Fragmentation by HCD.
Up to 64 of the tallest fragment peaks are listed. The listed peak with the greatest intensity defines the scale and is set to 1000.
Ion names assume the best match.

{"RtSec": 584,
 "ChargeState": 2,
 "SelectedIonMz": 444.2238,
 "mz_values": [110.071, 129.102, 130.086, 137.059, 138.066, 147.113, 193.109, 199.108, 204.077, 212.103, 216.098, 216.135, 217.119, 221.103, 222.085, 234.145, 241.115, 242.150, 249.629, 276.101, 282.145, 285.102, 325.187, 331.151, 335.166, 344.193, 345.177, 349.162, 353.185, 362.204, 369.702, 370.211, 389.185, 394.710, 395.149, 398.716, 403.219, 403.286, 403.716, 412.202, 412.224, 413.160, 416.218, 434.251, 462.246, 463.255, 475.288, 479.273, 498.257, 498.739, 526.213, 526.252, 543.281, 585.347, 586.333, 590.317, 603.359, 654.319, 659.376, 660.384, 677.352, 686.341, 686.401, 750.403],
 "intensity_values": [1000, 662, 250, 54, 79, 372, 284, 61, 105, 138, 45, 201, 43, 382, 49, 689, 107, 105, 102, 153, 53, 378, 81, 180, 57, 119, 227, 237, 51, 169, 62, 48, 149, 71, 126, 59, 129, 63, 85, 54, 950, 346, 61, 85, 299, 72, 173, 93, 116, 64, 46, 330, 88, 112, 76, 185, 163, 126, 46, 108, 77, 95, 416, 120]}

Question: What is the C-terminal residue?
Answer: It is lysine (K).

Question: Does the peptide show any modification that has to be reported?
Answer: Yes. To be listed: oxidation on M2.

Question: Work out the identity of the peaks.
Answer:
m/z 147.11: y1
m/z 234.15: y2
m/z 362.20: y3
m/z 475.29: y4
m/z 285.10: b2
m/z 413.16: b3
m/z 129.10: y1-H2O
m/z 130.09: y1-NH3
m/z 216.14: y2-H2O
m/z 217.12: y2-NH3
m/z 344.19: y3-H2O
m/z 345.18: y3-NH3
m/z 221.10: b2-CH4SO
m/z 349.16: b3-CH4SO
m/z 395.15: b3-H2O
m/z 462.25: b4-CH4SO
m/z 412.22: precursor-CH4SO^2
m/z 370.21: internal QLQ
m/z 389.19: internal M(ox)QL
m/z 110.07: imm H

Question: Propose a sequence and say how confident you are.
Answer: HM(ox)QLQSK
Certainty: 0.99

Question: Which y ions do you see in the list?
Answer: y1, y2, y3 and y4.